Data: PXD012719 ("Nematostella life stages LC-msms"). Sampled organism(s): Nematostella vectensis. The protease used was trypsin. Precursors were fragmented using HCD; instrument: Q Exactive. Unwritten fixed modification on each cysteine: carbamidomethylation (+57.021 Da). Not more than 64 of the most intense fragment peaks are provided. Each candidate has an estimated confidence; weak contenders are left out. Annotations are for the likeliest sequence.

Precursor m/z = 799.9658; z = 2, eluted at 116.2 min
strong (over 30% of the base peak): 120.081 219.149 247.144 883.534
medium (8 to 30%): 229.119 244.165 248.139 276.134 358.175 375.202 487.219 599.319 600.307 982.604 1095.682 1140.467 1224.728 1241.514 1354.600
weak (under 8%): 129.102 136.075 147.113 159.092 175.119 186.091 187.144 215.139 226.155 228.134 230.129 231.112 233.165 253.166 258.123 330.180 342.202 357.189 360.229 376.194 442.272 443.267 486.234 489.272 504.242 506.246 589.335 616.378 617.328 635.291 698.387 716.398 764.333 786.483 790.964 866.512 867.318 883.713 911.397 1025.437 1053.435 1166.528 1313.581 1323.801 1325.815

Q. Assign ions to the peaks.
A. 175.119 [y1 +R]; 616.378 [y5]; 786.483 [y7 +GI]; 883.534 [y8 +P]; 442.272 [y8(2+)]; 982.604 [y9 +V]; 1095.682 [y10 +L]; 1224.728 [y11 +E]; 1323.801 [y12 +V]; 276.134 [b2 +QF]; 375.202 [b3 +V]; 504.242 [b4 +E]; 617.328 [b5 +L]; 716.398 [b6 +V]; 866.512 [y8-NH3]; 258.123 [b2-H2O]; 357.189 [b3-H2O]; 358.175 [b3-NH3]; 486.234 [b4-H2O]; 487.219 [b4-NH3]; 599.319 [b5-H2O]; 600.307 [b5-NH3]; 698.387 [b6-H2O]; 248.139 [a2]; 589.335 [a5]; 790.964 [p-H2O(2+)]; 229.119 [int(VE)]; 342.202 [int(VEL)]; 489.272 [int(FVEL)]; 120.081 [imm F]

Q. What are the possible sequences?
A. {"QFVELVPGIIQTVR": "confident, 99%"}
Probable second peptide in the scan: VFITDNFEEMMPK, charge 2, m/z 800.87; its peaks: 147.113 [y1]; 244.165 [y2]; 247.144 [b2]; 360.229 [b3]; 506.246 [y4]; 635.291 [y5]; 764.333 [y6]; 911.397 [y7]; 1025.437 [y8]; 1140.467 [y9]; 1241.514 [y10]; 1354.600 [y11]